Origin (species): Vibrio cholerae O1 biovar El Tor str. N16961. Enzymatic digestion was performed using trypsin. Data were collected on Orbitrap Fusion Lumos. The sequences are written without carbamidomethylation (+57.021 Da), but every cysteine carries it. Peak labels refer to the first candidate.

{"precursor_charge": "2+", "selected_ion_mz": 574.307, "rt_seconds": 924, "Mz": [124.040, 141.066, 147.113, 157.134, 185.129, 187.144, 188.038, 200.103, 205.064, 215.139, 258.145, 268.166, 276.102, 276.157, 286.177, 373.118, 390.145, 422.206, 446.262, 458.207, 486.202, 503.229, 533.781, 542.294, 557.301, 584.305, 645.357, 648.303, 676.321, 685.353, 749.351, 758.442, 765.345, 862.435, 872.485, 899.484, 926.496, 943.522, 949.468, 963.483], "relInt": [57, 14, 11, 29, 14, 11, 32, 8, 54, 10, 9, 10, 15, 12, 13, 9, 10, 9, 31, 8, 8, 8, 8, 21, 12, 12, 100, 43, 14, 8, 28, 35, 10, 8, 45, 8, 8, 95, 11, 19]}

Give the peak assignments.
y1 +K at 147.113, y3 +M(ox)Q at 422.206, y5 +PE at 648.303, y6 +T at 749.351, y7 +L at 862.435, y8 +T at 963.483, b2 +AI at 185.129, b3 +T at 286.177, y2-NH3 at 258.145, y5-CH4SO at 584.305, y6-CH4SO at 685.353, y8-CH4SO at 899.484, b3-H2O at 268.166, a2 at 157.134

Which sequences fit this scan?
AITLTPEM(ox)QK
Match confidence: near certain, 99%
Another precursor seems to contribute: GM(ox)ANIAQGLEK (2+, m/z 574.29): b2 at 205.064, b3 at 276.102, y2 at 276.157, b4 at 390.145, y4 at 446.262, b5 at 503.229, y6 at 645.357, y7 at 758.442, y8 at 872.485, y9 at 943.522